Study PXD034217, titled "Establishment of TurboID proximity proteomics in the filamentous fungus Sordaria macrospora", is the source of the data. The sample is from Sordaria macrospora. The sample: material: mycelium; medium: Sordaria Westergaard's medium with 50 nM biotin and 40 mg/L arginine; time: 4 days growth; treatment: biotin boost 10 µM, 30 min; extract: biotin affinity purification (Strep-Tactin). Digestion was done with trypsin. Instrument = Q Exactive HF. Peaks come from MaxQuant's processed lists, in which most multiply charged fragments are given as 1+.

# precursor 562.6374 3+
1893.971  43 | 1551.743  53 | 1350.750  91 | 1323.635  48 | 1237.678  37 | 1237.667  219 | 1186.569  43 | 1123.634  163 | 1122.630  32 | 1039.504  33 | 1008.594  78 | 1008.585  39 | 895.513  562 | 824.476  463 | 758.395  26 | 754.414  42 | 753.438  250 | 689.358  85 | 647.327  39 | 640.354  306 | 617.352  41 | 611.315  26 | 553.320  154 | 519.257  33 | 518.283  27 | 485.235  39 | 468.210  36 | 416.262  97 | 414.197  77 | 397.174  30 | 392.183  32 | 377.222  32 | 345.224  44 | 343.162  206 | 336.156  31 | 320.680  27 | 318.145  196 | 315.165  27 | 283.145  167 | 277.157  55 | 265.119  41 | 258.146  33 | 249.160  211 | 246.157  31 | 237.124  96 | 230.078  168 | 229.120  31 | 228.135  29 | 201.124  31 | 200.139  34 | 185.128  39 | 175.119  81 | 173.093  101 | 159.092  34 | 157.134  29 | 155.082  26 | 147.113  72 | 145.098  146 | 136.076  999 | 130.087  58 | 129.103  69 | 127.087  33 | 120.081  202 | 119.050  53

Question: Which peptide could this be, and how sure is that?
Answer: ATYIDNLAALSHAVAR (confident)

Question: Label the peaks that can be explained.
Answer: imm(Y) at 136.08, a2 at 145.10, b2-H2O at 155.08, int LA-CO at 157.13, b2 at 173.09, y1 at 175.12, int LA at 185.13, int NL-CO at 200.14, int LS at 201.12, int NL at 228.14, int ID at 229.12, int DN at 230.08, int TY-CO at 237.12, y2 at 246.16, int YI-CO at 249.16, int TY at 265.12, int YI at 277.16, b3-H2O at 318.15, y6²⁺ at 320.68, b3 at 336.16, int IDN at 343.16, y3 at 345.22, y7²⁺ at 377.22, int YID at 392.18, int DNLA at 414.20, y4 at 416.26, y5 at 553.32, y6 at 640.35, y7 at 753.44, y8 at 824.48, y9 at 895.51, y10 at 1008.59, y11 at 1122.63, y12 at 1237.67, y13 at 1350.75

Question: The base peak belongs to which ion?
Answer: That peak, m/z 136.076, is imm(Y): the immonium ion of tyrosine.

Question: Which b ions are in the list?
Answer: b2 and b3.

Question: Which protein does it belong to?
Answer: nitric oxide dioxygenase (SMACR_05696, A0A8S8ZP45), residues 66 to 81.

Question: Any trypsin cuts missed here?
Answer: Count: 0.